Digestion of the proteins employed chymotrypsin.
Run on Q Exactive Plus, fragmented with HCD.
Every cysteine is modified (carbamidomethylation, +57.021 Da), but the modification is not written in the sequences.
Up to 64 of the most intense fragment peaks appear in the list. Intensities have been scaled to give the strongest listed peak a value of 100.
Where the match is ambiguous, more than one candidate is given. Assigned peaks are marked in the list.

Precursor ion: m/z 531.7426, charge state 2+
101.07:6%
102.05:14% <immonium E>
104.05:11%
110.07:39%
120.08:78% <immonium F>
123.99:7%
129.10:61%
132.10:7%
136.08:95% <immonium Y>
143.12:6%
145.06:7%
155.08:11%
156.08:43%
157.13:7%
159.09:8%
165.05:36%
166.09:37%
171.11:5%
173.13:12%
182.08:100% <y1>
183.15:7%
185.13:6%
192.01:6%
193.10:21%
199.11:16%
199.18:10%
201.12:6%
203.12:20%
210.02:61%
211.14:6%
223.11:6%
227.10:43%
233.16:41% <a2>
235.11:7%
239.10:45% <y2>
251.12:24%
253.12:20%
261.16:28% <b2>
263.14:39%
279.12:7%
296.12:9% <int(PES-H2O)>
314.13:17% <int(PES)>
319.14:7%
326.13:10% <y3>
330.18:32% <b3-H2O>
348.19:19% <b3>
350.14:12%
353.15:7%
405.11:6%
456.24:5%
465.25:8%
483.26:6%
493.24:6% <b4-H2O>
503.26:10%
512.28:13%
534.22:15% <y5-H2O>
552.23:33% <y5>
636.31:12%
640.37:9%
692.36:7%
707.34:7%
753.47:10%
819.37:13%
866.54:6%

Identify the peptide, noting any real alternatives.
LFSYPESGY
Posterior probability: 99%

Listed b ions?
b2 and b3.

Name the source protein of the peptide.
V-type proton ATPase 116 kDa subunit a 1 (ATP6V0A1, Q93050), residues 617 to 625.

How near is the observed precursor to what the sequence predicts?
We calculate m/z 531.7426, so the error is +0.1 ppm.

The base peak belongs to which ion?
You are looking at y1 at m/z 182.08, which corresponds to the last residue (Y), charge 1+.